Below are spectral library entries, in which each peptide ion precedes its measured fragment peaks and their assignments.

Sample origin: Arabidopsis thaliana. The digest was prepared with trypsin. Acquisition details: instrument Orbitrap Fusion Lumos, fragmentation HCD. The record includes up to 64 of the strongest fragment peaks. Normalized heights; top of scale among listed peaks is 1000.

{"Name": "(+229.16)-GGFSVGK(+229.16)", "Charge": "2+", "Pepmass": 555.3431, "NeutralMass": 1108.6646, "MZ": [110.0712, 120.0807, 136.0757, 148.6233, 148.6316, 148.6402, 148.6502, 148.6588, 148.6668, 175.1188, 176.1598, 178.3096, 188.1596, 230.1703, 251.1505, 287.1919, 292.6890, 321.1777, 344.2137, 359.2133, 376.2766, 380.1210, 394.6953, 403.7004, 433.2976, 447.3139, 467.7455, 475.3455, 491.2823, 504.8285, 505.3215, 513.2877, 531.2975, 532.3666, 578.3154, 584.3750, 601.3403, 618.4044, 619.3995, 632.3683, 638.4084, 649.3868, 659.3583, 677.3831, 694.4123, 700.4607, 706.4009, 752.4186, 763.4191, 764.4247, 780.4446, 789.5065, 793.4105, 799.4131, 806.3922, 858.4979, 860.5425, 863.4137, 879.4995, 880.5087, 934.5252, 950.5348, 951.5417, 952.5466], "h": [183, 113, 539, 66, 120, 200, 235, 132, 65, 127, 72, 395, 84, 825, 135, 69, 72, 83, 81, 102, 702, 153, 65, 67, 558, 190, 73, 312, 74, 73, 161, 97, 123, 117, 138, 68, 112, 165, 127, 67, 449, 68, 248, 150, 109, 76, 72, 78, 74, 81, 80, 76, 68, 72, 73, 72, 124, 142, 80, 175, 75, 182, 616, 1000], "ann": ["", "F immonium", "", "", "", "", "", "", "", "", "", "", "", "whole tag", "", "b1+", "", "", "b2+", "", "y1+", "", "", "", "y2+", "", "", "", "b3+", "", "", "", "", "y3+", "b4+", "", "", "", "y4+", "", "", "a5+", "", "b5+", "", "", "", "", "", "", "", "", "", "", "", "", "", "", "", "", "", "", "", ""]}
Estimated confidence: 0.99

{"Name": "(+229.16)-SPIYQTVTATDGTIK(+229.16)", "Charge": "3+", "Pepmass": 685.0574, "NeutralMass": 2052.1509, "MZ": [136.0759, 145.0974, 173.0928, 178.3037, 178.3132, 212.1031, 230.1705, 239.0954, 284.1612, 292.1298, 301.2078, 317.2022, 345.7059, 356.0714, 359.0291, 367.2722, 375.1671, 376.2767, 409.7353, 430.0908, 437.7555, 444.3090, 451.2539, 460.2591, 478.2776, 486.7920, 489.3615, 500.7895, 526.3414, 527.3408, 530.3494, 542.3074, 551.3117, 560.3152, 590.4088, 608.3544, 629.4190, 634.8923, 647.4303, 662.4091, 669.7237, 680.4096, 680.6494, 690.4041, 762.4579, 774.4330, 793.8007, 818.4629, 840.4827, 845.4943, 860.1650, 860.4991, 863.5056, 901.4996, 916.5336, 919.5110, 934.5441, 962.5186, 1000.5704, 1017.5779, 1018.5807, 1035.5901, 1211.7079, 1212.5919], "h": [395, 94, 72, 106, 717, 152, 433, 100, 130, 170, 121, 75, 98, 92, 180, 91, 179, 1000, 137, 141, 81, 94, 440, 301, 76, 145, 420, 102, 90, 943, 177, 106, 128, 124, 190, 74, 94, 85, 777, 99, 76, 79, 98, 868, 517, 94, 130, 554, 142, 91, 208, 496, 484, 508, 125, 517, 209, 71, 88, 285, 392, 471, 100, 82], "ann": ["Y immonium", "internal-TA-CO", "internal-TA", "", "", "", "whole tag", "", "", "internal-YQ", "", "b1+", "", "", "", "", "", "y1+", "", "", "", "", "", "", "", "", "y2+", "", "", "b3+", "", "", "", "", "y3+", "", "y4-H2O+", "", "y4+", "a4+", "", "", "", "b4+", "y5+", "", "", "b5+", "", "y6-H2O+", "", "", "y6+", "b6-H2O+", "y7-H2O+", "b6+", "y7+", "", "b7-H2O+", "y8-H2O+", "b7+", "y8+", "", ""]}
Estimated confidence: 0.99